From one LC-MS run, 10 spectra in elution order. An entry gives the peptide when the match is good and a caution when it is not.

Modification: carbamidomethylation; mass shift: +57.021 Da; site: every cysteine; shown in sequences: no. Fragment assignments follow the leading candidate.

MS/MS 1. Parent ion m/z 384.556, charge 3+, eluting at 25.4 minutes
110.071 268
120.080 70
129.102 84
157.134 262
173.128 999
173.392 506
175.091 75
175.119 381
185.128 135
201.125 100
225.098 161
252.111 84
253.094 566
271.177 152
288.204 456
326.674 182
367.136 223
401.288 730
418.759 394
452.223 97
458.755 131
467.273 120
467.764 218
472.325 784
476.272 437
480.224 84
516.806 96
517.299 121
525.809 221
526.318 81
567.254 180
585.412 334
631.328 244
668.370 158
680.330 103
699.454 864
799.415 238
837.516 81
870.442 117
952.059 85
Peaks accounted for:
* 175.12 = y1
* 288.20 = y2
* 401.29 = y3
* 472.33 = y4
* 585.41 = y5
* 699.45 = y6
* 418.76 = y7++
* 476.27 = y8++
* 525.81 = y9++
* 201.13 = b2
* 567.25 = b5
* 271.18 = y2-NH3
* 467.27 = y8-H2O++
* 467.76 = y8-NH3++
* 516.81 = y9-H2O++
* 517.30 = y9-NH3++
* 173.13 = a2
* 157.13 = internal-LA-CO
* 185.13 = internal-LA
* 225.10 = internal-DH-CO
* 252.11 = internal-HN
* 253.09 = internal-DH
* 367.14 = internal-DHN
* 480.22 = internal-DHNL
* 110.07 = imm(H)
Call: TVDHNLALLR (99%)
Cleavages seen: 9 of 9 | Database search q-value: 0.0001 | Order not fixed by the main ion series: none

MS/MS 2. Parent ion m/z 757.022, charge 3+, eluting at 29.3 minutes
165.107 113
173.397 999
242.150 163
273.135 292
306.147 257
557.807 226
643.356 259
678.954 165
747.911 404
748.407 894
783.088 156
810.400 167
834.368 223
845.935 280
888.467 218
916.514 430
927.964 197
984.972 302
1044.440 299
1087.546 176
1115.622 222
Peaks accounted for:
* 916.51 = y9
* 810.40 = y15++
* 845.94 = y16++
* 984.97 = y18++
* 273.14 = a2
Call: NWDYAWSNSQTPSDSKVVGK (60%)

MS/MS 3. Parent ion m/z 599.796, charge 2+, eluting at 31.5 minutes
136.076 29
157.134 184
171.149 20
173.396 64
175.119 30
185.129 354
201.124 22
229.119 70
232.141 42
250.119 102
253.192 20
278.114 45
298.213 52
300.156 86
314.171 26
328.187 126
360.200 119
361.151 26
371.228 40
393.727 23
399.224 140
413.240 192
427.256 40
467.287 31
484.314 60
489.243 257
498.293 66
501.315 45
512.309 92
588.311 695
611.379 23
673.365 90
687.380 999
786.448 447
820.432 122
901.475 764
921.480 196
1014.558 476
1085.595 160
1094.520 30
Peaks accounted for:
* 175.12 = y1
* 501.32 = y4
* 673.37 = y6
* 820.43 = y7
* 921.48 = y8
* 278.11 = b2
* 361.15 = b3-H2O
* 250.12 = a2
* 136.08 = imm(Y)
Call: NYTFGDLNVR (90%)
Cleavages seen: 5 of 9 | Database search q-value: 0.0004 | Order not fixed by the main ion series: N1-Y2, G5-D6, L7-V9
Further peaks fit a co-eluting peptide: LALDVVVEQGR [z=2] - b2 185.13, y2 232.14, b3 298.21, y3 360.20, b4 413.24, y4 489.24, b5 512.31, y5 588.31, b6 611.38, y6 687.38, y7 786.45, y8 901.48, y9 1014.56, y10 1085.60

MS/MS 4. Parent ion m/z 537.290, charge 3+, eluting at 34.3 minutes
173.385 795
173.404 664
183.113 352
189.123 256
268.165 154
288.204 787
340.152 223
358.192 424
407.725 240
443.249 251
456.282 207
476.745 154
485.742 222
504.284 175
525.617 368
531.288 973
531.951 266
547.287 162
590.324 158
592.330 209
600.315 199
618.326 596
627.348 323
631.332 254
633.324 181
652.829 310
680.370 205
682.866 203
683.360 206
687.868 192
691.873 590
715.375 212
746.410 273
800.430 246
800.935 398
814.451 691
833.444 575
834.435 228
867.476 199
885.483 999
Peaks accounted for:
* 288.20 = y2
* 504.28 = y4
* 633.32 = y5
* 746.41 = y6
* 833.44 = y7
* 627.35 = y11++
* 691.87 = y12++
* 476.75 = y8-H2O++
* 682.87 = y12-H2O++
* 683.36 = y12-NH3++
* 340.15 = b3-NH3
* 652.83 = b12-H2O++
* 531.29 = precursor-H2O+++
Call: QVEAVLHSLETDLR (99%)
Cleavages seen: 7 of 13 | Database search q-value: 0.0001 | Order not fixed by the main ion series: Q1-V2, A4-H7, T11-D12, L13-R14

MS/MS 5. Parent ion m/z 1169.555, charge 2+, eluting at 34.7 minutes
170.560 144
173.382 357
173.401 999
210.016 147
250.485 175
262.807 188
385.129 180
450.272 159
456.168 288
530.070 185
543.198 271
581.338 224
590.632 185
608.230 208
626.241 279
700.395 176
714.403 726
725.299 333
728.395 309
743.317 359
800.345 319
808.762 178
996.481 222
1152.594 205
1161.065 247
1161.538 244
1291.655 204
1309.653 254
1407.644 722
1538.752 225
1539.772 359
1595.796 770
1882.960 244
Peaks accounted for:
* 581.34 = y5
* 728.40 = y6
* 1538.75 = y13
* 1595.80 = y14
* 1882.96 = y17
* 385.13 = b3
* 456.17 = b4
* 543.20 = b5
* 743.32 = b7
* 800.35 = b8
* 626.24 = b6-H2O
* 725.30 = b7-H2O
Call: CSHASTVGPVDEEQLFYLASK (90%)
Cleavages seen: 7 of 20 | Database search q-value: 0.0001 | Order not fixed by the main ion series: C1-H3, T6-V7, P9-L15, Y17-K21

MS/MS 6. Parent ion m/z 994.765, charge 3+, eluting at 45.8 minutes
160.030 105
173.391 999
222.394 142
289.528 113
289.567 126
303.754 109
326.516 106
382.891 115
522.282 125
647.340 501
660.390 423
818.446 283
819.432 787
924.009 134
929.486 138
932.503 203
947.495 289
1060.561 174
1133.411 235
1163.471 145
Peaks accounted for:
* 660.39 = y6
* 818.45 = y8
* 947.50 = y9
* 1060.56 = y10
* 1133.41 = b9
* 929.49 = y9-H2O
* 522.28 = y10-NH3++
Call: SPFYCSDEFPEADFDDLESAPFAVAR (60%)

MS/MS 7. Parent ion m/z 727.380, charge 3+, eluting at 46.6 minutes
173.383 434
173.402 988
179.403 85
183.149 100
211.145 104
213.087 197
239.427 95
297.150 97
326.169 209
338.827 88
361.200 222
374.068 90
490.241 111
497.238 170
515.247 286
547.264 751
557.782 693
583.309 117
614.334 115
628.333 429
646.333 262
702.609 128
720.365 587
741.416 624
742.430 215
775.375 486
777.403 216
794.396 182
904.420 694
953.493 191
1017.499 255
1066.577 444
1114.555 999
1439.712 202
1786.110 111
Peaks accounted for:
* 361.20 = y2
* 490.24 = y3
* 547.26 = y4
* 646.33 = y5
* 775.38 = y6
* 904.42 = y7
* 1017.50 = y8
* 1114.56 = y9
* 557.78 = y9++
* 1439.71 = y12
* 720.37 = y12++
* 515.25 = b6
* 628.33 = b7
* 741.42 = b8
* 953.49 = b10
* 1066.58 = b11
* 497.24 = b6-H2O
* 183.15 = internal-IP-CO
* 211.15 = internal-IP
* 213.09 = internal-PD
* 326.17 = internal-IPD
Call: SGVDGVIIPDLPIEEVGEWR (99%)
Cleavages seen: 12 of 19 | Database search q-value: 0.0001 | Order not fixed by the main ion series: S1-V6, P9-D10, W19-R20

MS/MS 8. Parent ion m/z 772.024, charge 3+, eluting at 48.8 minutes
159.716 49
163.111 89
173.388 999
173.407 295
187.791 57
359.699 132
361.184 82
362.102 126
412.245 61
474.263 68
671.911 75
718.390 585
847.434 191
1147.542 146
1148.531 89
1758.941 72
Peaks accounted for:
* 361.18 = y3
* 474.26 = y4
* 718.39 = y6
* 359.70 = y6++
* 847.43 = y7
* 1147.54 = y10
* 362.10 = b3
Call: DDMLSYESLINDAEPFLGER (90%)
Cleavages seen: 6 of 19 | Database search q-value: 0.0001 | Order not fixed by the main ion series: D1-M3, L4-I10, N11-A13, P15-F16, G18-R20

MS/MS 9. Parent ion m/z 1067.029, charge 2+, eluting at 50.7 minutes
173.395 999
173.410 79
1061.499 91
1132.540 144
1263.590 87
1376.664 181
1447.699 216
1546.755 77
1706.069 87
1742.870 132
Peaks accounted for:
* 1061.50 = y10
* 1132.54 = y11
* 1263.59 = y12
* 1376.66 = y13
* 1447.70 = y14
* 1546.76 = y15
* 1742.87 = y17
Call: ATMSPVVAIMANLMAGSTPDR (90%)
Cleavages seen: 7 of 20 | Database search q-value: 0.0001 | Order not fixed by the main ion series: A1-S4, P5-V6, N12-R21

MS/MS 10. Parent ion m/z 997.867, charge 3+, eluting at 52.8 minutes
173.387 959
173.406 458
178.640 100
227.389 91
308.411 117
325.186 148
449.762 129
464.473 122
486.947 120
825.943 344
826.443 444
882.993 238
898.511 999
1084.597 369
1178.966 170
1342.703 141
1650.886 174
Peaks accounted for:
* 898.51 = y8
* 449.76 = y8++
* 1084.60 = y9
* 1650.89 = y14
* 825.94 = y14++
* 826.44 = y14++ isotope
Call: AWFDPLNTVALIPNLNQWPTNQLAVR (60%)

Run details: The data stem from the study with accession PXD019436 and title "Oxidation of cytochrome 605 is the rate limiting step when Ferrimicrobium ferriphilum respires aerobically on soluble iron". Organism: Ferrimicrobium acidiphilum DSM 19497. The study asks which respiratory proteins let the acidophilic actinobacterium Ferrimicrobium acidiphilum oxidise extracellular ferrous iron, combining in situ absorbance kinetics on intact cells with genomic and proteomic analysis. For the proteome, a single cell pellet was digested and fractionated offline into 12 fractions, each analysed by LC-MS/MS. Experimental condition: run type: fraction series; strain: DSM 19497; material: cells; fraction: basic reverse phase fraction 09. The digestion used trypsin. The fragmentation method was HCD, and the measurements were made on Orbitrap Fusion.